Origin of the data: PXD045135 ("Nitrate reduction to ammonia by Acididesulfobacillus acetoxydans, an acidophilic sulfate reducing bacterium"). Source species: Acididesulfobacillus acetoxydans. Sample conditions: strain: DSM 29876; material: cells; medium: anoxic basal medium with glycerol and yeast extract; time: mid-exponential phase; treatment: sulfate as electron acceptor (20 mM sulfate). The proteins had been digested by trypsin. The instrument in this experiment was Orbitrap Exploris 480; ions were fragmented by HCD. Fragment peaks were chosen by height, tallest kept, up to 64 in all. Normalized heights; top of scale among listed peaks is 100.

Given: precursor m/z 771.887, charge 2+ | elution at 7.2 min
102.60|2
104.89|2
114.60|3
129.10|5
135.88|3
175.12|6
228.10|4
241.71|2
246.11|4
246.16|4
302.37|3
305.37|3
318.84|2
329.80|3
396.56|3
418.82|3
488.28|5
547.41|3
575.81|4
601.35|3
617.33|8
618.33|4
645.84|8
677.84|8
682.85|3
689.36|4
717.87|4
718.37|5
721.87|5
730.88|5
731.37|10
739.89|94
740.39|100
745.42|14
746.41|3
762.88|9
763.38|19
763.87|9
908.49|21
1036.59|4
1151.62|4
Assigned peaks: 175.12: y1 +R, 246.16: y2 +A, 488.28: y4 +EI, 617.33: y5 +E, 745.42: y6 +K, 908.49: y7 +Y, 1036.59: y8 +K, 575.81: y9++ +N, 677.84: y11++ +GM[Oxidation], 246.11: b3 +TSG, 645.84: y11-CH4SO++, 228.10: b3-H2O, 739.89: precursor-CH4SO++, 762.88: precursor-H2O++, 763.38: precursor-NH3++, 740.39: precursor-CH4SO++ isotope
Proposed peptides:
  TSGM[Oxidation]NKYKEEIAR (very strong, 99%)
Modifications: oxidation on M4; Chemical formula: C64H107N19O23S; Calculated mass: 1541.7508 Da; Intensity explained: 77%; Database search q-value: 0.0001; Protein: Malate dehydrogenase (Oxaloacetate-decarboxylating) (DEACI_2825, A0A8S0XCG2); Protein positions: 225-237; Neutral mass: 1541.759 Da